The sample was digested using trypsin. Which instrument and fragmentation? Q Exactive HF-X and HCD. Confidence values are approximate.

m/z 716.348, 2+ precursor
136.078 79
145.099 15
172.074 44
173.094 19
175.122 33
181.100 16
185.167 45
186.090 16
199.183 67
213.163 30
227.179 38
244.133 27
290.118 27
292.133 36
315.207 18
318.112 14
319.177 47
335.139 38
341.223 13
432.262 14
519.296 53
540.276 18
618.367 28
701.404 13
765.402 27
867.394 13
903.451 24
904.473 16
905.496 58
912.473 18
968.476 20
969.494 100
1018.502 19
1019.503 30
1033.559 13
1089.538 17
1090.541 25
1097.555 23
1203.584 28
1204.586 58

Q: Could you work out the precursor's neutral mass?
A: Neutral mass = 2 × (m/z − 1.00728) = 1430.681 Da.

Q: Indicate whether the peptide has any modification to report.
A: Yes, oxidation on M7.

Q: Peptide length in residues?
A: 13 residues in total.

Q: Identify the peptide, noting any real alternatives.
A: GNYQGFM(+15.99)VSIGSR
Certainty: confident, 99%

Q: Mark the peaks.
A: 175.12 (y1 +R); 319.18 (y3 +GS); 432.26 (y4 +I); 519.30 (y5 +S); 618.37 (y6 +V); 765.40 (y7 +M(+15.99)); 912.47 (y8 +F); 969.49 (y9 +G); 1097.56 (y10 +Q); 172.07 (b2 +GN); 335.14 (b3 +Y); 701.40 (y7-64); 905.50 (y9-64); 1033.56 (y10-64); 540.28 (y10-18(2+)); 318.11 (b3-17); 186.09 (QG internal); 292.13 (YQ internal); 136.08 (imm Y)

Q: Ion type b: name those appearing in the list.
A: b2 and b3.